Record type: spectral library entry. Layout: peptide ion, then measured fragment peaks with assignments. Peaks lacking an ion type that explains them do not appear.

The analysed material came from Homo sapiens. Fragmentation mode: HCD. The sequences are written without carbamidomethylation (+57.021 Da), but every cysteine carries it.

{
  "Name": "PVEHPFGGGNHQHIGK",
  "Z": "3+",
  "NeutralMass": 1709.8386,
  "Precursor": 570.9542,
  "mass": [110.072,120.081,129.102,130.086,147.113,169.134,197.129,204.134,217.134,245.128,249.098,267.108,317.219,326.171,454.279,463.227,616.308,624.817,629.299,697.823,992.467,1004.491,1248.632],
  "int": [682,328,999,193,370,694,315,421,441,383,357,432,187,282,202,431,279,759,204,330,202,325,214],
  "annotation": ["imm. H","imm. F","y_1-18","y_1-17","y_1","a_2","b_2","y_2","int(PF-28)","int(PF)","int(EH-18)","int(EH)","y_3","b_3","y_4","b_4","y_12-17^2","y_12^2","b_12^2","b_13^2","b_10","y_10","y_12"]
}
Confidence: 99%